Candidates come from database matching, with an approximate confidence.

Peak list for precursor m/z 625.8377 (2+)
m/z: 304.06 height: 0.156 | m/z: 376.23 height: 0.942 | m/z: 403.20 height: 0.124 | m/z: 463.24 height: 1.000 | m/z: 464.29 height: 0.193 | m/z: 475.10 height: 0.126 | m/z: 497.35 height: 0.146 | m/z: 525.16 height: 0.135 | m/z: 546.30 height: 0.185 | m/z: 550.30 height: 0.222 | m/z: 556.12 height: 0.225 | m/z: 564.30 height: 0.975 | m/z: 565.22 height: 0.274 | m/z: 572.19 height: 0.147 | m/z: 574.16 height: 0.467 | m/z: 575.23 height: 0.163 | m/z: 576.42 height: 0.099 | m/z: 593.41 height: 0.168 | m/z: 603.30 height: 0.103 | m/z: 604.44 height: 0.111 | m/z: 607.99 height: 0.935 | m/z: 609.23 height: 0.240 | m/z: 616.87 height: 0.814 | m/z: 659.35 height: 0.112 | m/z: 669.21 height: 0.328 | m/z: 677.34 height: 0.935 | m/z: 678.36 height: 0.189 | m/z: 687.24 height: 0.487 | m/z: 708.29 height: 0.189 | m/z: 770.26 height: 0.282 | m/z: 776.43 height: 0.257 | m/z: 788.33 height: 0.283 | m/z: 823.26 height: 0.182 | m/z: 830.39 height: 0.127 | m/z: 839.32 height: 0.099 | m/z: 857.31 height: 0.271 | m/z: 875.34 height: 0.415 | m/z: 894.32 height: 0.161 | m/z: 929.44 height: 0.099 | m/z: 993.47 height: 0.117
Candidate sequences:
1) TEDEVLTSK[TMT6plex] 99%
Modifications: a TMT 6/10/11-plex tag on K9; Chemical formula: C50[13C]4H92N11[15N]O21; Share of listed intensity explained: 71%; Measured neutral mass: 1249.661 Da
Fragment assignments:
y1: 376.23
y2: 463.24
y2 isotope: 464.29
b4: 475.10
y3-H2O: 546.30
b5-H2O: 556.12
y3: 564.30
y3 isotope: 565.22
b5: 574.16
b5 isotope: 575.23
prec-H2O++: 616.87
b6-H2O: 669.21
y4: 677.34
y4 isotope: 678.36
b6: 687.24
b7-H2O: 770.26
y5: 776.43
b7: 788.33
b8-H2O: 857.31
b8: 875.34

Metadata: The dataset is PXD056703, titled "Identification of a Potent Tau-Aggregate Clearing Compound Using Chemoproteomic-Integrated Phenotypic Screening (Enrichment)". Sample from Homo sapiens. Cleavage enzyme: trypsin. Instrument and fragmentation method: Orbitrap Fusion Lumos, CID. The fragment scans are low resolution (about ±0.5 m/z).